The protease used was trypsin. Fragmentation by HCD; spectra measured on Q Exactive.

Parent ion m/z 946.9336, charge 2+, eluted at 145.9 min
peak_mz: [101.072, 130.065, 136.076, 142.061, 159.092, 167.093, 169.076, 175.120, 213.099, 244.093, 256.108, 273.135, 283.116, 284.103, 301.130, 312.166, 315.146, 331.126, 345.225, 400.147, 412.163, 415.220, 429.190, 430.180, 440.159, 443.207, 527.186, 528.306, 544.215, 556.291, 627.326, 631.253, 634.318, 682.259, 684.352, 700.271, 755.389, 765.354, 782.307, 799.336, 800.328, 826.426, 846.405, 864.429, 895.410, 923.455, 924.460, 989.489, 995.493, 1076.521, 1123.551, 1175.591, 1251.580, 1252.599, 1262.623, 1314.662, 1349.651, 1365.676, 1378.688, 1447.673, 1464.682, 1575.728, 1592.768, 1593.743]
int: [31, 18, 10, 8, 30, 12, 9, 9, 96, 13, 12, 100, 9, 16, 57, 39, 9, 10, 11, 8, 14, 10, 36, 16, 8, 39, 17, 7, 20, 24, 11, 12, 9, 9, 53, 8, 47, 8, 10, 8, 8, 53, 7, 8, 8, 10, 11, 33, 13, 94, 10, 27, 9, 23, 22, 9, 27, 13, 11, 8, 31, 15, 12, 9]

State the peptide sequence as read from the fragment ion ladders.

The precursor appears at m/z 946.9336 with charge 2+; its neutral mass is 1891.853 Da.

y series, read from the C-terminus, beginning at water plus a proton (19.018):
y1 213.099: +194.081 = H(+57.02)
y2 312.166: +99.067 = V
y3 443.207: +131.041 = M
y4 556.291: +113.084 = L/I
y5 627.326: +71.035 = A
y6 684.352: +57.026 = G
y7 755.389: +71.037 = A
y8 826.426: +71.037 = A
y9 989.489: +163.063 = Y
y10 1076.521: +87.032 = S
y11 1175.591: +99.070 = V
y12 1262.623: +87.032 = S
y13 1349.651: +87.028 = S
y14 1464.682: +115.031 = D
Difference between MH+ and the last y ion: 428.18 = residues left unassigned

b fragments, read from the N-terminus, starting with one proton (1.007):
b2 301.130: +300.123 = a gap, perhaps H + Y, or N + W
b3 429.190: +128.060 = Q
b4 544.215: +115.025 = D
b5 631.253: +87.038 = S

From these steps alone: [300.123]QDSSVSYAAGALMVH[+57.0215]. Read L as L or I.

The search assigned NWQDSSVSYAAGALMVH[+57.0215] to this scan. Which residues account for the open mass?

300.123 Da is NW, whose residues add up to 300.122.
Total: 1891.852 Da calculated, 1891.853 Da from the precursor.

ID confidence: 90%
Interpreted peaks: 213.099 -> y1, 312.166 -> y2, 443.207 -> y3, 556.291 -> y4, 627.326 -> y5, 684.352 -> y6, 755.389 -> y7, 826.426 -> y8, 989.489 -> y9, 1076.521 -> y10, 1175.591 -> y11, 1262.623 -> y12, 1349.651 -> y13, 1464.682 -> y14, 301.130 -> b2, 429.190 -> b3, 544.215 -> b4, 631.253 -> b5, 1575.728 -> y15-NH3, 283.116 -> b2-H2O, 284.103 -> b2-NH3, 412.163 -> b3-NH3, 527.186 -> b4-NH3, 700.271 -> b6-H2O, 799.336 -> b7-H2O, 800.328 -> b7-NH3, 273.135 -> a2, 244.093 -> int. QD, 315.146 -> int. WQ, 331.126 -> int. QDS, 101.072 -> imm. Q, 136.076 -> imm. Y, 159.092 -> imm. W